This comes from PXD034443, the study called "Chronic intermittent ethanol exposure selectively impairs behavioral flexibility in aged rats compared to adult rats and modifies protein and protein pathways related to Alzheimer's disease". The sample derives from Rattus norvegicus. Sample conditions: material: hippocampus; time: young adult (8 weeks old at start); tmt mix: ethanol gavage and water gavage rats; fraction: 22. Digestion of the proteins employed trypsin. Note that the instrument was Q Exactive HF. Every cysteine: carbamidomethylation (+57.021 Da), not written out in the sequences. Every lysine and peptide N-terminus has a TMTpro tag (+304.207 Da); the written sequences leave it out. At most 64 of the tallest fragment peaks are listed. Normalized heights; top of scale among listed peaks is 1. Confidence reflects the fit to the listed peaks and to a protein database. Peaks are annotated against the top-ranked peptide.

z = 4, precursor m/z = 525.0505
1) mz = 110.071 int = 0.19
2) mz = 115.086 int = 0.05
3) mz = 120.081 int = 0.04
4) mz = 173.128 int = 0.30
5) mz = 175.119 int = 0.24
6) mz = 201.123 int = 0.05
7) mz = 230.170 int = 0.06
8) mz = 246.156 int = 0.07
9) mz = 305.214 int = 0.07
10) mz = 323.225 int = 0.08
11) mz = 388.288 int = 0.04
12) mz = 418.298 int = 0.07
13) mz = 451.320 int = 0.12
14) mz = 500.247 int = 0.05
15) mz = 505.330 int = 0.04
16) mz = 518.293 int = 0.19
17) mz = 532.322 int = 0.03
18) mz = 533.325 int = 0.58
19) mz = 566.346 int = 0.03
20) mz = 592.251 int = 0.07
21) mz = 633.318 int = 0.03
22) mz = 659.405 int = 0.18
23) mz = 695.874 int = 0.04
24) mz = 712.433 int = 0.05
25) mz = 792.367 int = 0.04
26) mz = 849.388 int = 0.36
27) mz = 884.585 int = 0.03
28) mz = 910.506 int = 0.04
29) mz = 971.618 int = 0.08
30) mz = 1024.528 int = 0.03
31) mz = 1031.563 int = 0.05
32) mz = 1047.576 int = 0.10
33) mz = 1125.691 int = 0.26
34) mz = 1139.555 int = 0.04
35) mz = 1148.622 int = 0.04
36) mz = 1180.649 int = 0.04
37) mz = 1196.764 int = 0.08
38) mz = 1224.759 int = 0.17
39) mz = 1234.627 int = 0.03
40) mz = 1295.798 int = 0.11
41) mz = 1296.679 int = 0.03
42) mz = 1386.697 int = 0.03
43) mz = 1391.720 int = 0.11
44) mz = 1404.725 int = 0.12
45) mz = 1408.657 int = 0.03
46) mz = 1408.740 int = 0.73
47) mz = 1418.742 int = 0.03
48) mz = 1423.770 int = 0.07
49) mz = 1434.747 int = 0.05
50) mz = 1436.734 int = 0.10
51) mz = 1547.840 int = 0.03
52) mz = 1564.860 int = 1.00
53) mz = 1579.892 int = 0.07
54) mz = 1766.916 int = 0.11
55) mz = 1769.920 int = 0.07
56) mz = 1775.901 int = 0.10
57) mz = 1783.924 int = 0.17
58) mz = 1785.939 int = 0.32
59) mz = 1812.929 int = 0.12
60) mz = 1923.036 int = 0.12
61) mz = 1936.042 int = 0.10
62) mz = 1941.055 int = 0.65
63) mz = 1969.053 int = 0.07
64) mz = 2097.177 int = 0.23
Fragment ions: 175.119 -> y1 +R; 518.293 -> y4 +TIE; 633.318 -> y5 +D; 1180.649 -> y7 +DK; 1564.860 -> y10 +LRD; 418.298 -> b1 +L; 533.325 -> b2 +D; 1579.892 -> b8; 1434.747 -> y9-NH3; 1547.840 -> y10-NH3; 505.330 -> a2; 2097.177 -> prec; 500.247 -> int DLRD; 305.214 -> cleaved tag
Ranking:
#1 LDLRDDKDTIER (99%)
PTMs: only the fixed ones
Molecular formula: C77[13C]14H155N21[15N]4O30
Calculated monoisotopic mass: 2096.1723 Da
Precursor error: +0.3 ppm
Explained intensity: 31%
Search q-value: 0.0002
Observed mass: 2096.173 Da
Order not fixed by the main ion series: L3-D5, D6-K7, T9-E11